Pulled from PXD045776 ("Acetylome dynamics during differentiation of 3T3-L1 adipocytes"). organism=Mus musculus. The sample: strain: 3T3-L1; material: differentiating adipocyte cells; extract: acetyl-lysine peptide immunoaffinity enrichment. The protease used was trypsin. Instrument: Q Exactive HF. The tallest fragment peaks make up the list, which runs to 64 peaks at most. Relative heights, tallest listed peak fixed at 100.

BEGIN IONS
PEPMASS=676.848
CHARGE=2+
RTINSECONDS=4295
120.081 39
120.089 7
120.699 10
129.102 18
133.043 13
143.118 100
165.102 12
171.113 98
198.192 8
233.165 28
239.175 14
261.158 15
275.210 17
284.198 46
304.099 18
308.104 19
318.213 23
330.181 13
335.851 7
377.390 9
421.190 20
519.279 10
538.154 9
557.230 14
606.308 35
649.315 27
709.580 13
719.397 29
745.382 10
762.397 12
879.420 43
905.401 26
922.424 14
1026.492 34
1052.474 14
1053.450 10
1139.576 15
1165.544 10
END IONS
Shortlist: {"AVLFC[Carbamidomethyl]LSEDK[Carbamyl]K": "75%", "anything else": "25%"}
Observed mass: 1351.681 Da
Matched peaks:
  318.21 y(2)
  649.32 y(5)
  762.40 y(6)
  922.42 y(7)
  171.11 b(2)
  284.20 b(3)
  129.10 y(1)-18
  905.40 y(7)-17
  1052.47 y(8)-17
  1165.54 y(9)-17
  143.12 a(2)
  233.17 internal LF-28
  261.16 internal LF
  308.10 internal FC[Carbamidomethyl]
  421.19 internal LFC[Carbamidomethyl]
  120.08 imm(F)
  133.04 imm(C(cam))